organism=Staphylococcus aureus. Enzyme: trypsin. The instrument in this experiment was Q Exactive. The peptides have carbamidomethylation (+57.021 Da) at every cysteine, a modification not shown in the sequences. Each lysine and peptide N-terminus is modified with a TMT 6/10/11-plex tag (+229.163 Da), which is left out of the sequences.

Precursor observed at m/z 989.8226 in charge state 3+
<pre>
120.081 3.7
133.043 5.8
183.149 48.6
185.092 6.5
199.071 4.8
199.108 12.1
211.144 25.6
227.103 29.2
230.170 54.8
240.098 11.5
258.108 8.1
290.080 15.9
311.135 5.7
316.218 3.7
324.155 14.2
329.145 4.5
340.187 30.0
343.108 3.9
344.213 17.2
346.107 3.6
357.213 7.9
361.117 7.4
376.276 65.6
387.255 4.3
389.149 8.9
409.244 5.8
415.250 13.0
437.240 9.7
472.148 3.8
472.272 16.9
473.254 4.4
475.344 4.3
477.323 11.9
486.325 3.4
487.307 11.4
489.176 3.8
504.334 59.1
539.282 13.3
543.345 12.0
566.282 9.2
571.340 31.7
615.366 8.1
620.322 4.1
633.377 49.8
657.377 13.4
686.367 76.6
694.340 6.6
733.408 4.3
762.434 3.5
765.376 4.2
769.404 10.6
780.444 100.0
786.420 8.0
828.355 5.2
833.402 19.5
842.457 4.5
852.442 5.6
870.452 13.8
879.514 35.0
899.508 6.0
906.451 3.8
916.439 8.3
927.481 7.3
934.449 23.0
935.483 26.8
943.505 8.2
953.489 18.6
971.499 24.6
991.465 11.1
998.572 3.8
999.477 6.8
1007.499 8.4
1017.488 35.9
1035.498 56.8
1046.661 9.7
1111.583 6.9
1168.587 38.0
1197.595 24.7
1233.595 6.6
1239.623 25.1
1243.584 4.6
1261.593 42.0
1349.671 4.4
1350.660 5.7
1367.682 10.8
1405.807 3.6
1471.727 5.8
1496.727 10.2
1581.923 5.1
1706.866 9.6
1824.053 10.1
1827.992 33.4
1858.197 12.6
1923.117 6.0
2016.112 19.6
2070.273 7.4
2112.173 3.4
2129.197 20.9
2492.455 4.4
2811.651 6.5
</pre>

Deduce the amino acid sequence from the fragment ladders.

The precursor sits at m/z 989.8226 with charge 3+, so the neutral mass is 2966.446 Da.

y series, C-terminal residue first, counted from water plus a proton (19.018):
y1 376.276: +357.258 = K(+229.16)
y2 504.334: +128.058 = Q
y3 633.377: +129.043 = E
y4 780.444: +147.067 = F
y5 879.514: +99.070 = V
y7 1168.587: +289.073 = possibly C(+57.02) + E
y8 1239.623: +71.036 = A
y9 1367.682: +128.059 = Q
y10 1496.727: +129.045 = E
y12 1706.866: +210.139 = possibly L/I + P
Intact peptide (MH+) less the final y ion: 1260.59 = a stretch that the mass alone does not identify

b series (read from the N-terminus; start 1.007, a proton):
b1 344.213: +343.206 = N with the terminal +229.16
b2 415.250: +71.037 = A
b3 472.272: +57.022 = G
b4 571.340: +99.068 = V
b5 686.367: +115.027 = D
b6 833.402: +147.035 = M(+15.99)
b7 934.449: +101.047 = T
b8 1035.498: +101.049 = T
b10 1261.593: +226.095 = possibly E + P
b12 1471.727: +210.134 = possibly L/I + P

Partial sequence: NAGVDM(ox)TT[226.095][210.134]EQA[289.073]VFEQK.

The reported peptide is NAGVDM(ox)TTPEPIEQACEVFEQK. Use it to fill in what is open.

Gap 226.095 -> PE (226.095)
Gap 210.134 -> PI (210.137)
Gap 289.073 -> C(cam)E (289.073)
The peptide's calculated mass is 2966.441 Da.

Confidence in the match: 99%
Peak labels: immonium F at 120.081, immonium C(cam) at 133.043, int PI-28 at 183.149, int TP at 199.108, int PI at 211.144, int PE at 227.103, whole tag at 230.170, int EQ-18 at 240.098, int EQ at 258.108, int CE at 290.080, int EQA-18 at 311.135, a1 at 316.218, int PEP at 324.155, int EQA at 329.145, int EPI at 340.187, int ACE-18 at 343.108, b1 at 344.213, int ACE at 361.117, y1 at 376.276, a2 at 387.255, int CEV at 389.149, b2 at 415.250, int PEPI at 437.240, b3 at 472.272, y2-18 at 486.325, y2-17 at 487.307, int EQAC at 489.176, y2 at 504.334, int PIEQA at 539.282, a4 at 543.345, int PEPIE at 566.282, b4 at 571.340, y3-18 at 615.366, y8(2+) at 620.322, y3 at 633.377, b5 at 686.367, int PEPIEQ at 694.340, y4-18 at 762.434, b6-64 at 769.404, y4 at 780.444, b6 at 833.402, b7-64 at 870.452, y5 at 879.514, a7 at 906.451, b7-18 at 916.439, b7 at 934.449, b8-64 at 971.499, a8 at 1007.499, b8 at 1035.498, y7 at 1168.587, b10-64 at 1197.595, a10 at 1233.595, y8 at 1239.623, b10-18 at 1243.584, b10 at 1261.593, y9-18 at 1349.671, y9-17 at 1350.660, y9 at 1367.682, b12 at 1471.727, y10 at 1496.727, y12 at 1706.866